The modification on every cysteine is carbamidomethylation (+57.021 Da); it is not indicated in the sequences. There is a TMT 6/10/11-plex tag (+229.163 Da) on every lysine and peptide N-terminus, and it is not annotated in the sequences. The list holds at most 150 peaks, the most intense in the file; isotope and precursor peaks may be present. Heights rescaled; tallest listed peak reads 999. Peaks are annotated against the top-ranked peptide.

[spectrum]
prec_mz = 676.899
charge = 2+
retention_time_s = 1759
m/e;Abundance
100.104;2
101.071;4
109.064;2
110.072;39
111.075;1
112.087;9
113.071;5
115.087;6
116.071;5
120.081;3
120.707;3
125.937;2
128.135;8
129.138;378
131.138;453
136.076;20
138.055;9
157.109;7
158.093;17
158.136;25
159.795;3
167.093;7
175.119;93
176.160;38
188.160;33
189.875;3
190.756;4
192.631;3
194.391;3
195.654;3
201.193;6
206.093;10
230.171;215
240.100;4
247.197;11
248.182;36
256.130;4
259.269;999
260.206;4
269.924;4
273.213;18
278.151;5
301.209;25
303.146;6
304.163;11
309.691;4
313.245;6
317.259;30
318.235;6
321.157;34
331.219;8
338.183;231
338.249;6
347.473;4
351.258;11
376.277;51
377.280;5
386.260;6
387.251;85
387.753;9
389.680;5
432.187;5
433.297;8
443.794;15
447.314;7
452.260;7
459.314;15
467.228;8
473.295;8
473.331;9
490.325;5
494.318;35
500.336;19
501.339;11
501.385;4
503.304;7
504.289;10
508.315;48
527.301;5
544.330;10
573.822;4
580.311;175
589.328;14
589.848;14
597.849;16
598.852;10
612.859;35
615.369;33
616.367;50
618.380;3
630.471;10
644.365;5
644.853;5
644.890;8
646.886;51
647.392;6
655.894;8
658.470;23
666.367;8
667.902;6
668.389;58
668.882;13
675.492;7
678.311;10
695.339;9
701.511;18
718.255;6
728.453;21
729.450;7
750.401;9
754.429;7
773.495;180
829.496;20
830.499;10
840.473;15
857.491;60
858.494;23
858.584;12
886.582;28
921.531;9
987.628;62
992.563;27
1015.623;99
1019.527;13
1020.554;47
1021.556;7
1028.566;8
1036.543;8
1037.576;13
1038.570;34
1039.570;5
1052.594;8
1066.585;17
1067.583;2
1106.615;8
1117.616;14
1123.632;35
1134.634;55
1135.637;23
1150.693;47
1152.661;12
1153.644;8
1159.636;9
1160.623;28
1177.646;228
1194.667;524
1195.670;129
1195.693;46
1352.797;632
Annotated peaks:
175.119: y1 +R
338.183: y2 +Y
467.228: y3 +E
580.311: y4 +L
695.339: y5 +D
1052.594: y6 +K
301.209: b1 +A
658.470: b2 +K
773.495: b3 +D
886.582: b4 +L
443.794: b4²⁺
1015.623: b5 +E
508.315: b5²⁺
589.848: b6²⁺ +Y
157.109: y1-H2O
158.093: y1-NH3
321.157: y2-NH3
273.213: a1
630.471: a2
858.584: a4
987.628: a5
667.902: p-H2O²⁺
668.389: p-NH3²⁺
1352.797: p
112.087: immonium R-NH3
136.076: immonium Y
230.171: whole tag
128.135: tag reporter
129.138: tag reporter
131.138: tag reporter
ID: AKDLEYR - 99%
Formula: C55[13C]8H103N13[15N]2O17
Monoisotopic mass: 1351.7865 Da
Bonds covered: 6 of 6
Source protein: Uncharacterized acyl--CoA ligase YtcI (ytcI, C0SPB0)
Position in protein: 103-109
Neutral mass: 1351.783 Da

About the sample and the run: The sample was prepared from Bacillus subtilis PY79. Sample conditions: strain: PY79; material: mature spores; extract: high pH reversed-phase peptide fraction; fraction: 3. The sample was digested using trypsin. These spectra were measured on Orbitrap Fusion.